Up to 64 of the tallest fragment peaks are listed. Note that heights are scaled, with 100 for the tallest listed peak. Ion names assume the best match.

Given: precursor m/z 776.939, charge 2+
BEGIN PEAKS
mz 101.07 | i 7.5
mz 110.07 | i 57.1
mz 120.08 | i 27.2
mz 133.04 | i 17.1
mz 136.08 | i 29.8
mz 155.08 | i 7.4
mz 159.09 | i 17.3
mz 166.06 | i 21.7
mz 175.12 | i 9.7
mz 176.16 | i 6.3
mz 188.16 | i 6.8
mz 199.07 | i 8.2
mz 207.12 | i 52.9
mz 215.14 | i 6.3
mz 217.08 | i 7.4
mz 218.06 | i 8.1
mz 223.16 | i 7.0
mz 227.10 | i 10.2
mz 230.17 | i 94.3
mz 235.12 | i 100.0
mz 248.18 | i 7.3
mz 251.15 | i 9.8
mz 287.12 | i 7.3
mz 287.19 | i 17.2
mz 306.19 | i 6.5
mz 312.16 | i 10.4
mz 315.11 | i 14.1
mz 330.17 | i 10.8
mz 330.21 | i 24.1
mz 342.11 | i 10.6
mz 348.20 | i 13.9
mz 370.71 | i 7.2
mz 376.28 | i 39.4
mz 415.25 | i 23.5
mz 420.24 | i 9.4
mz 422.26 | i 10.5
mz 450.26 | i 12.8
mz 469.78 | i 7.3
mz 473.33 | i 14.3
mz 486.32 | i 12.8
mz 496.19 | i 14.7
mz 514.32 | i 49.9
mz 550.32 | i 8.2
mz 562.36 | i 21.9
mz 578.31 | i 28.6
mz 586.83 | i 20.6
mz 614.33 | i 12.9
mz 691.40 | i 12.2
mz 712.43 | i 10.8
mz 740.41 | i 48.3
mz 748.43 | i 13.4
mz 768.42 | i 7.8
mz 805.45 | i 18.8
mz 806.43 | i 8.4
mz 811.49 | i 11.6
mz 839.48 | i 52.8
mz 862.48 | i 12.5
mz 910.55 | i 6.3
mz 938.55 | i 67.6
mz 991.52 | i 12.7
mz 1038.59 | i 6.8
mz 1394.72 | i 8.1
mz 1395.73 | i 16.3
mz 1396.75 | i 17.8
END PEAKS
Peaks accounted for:
m/z 230.17: tag ion
m/z 376.28: y1
m/z 136.08: imm Y
m/z 578.31: b3
m/z 562.36: y2
m/z 805.45: b5
m/z 159.09: imm W
m/z 287.19: b1
m/z 748.43: y3
m/z 450.26: b2
m/z 991.52: b6
m/z 862.48: y4
m/z 691.40: b4
m/z 422.26: a2
m/z 550.32: a3
m/z 768.42: p-NH3++
m/z 101.07: imm Q
Best match: (tmt)-GYQINWWK(tmt) - almost certain, 99%
Modified residues: a TMT 6/10/11-plex tag on the N-terminus and a TMT 6/10/11-plex tag on K8
Calculated mass: 1551.8604 Da
Share of listed intensity explained: 29%
Backbone bonds with an ion: 7 of 7
Residues the ladder does not order: none

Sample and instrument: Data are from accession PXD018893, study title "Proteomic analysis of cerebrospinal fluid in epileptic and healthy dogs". The sample analysed here came from Canis lupus familiaris. The sample: material: cerebrospinal fluid. Protein cleavage by trypsin. These spectra were measured on Q Exactive Plus.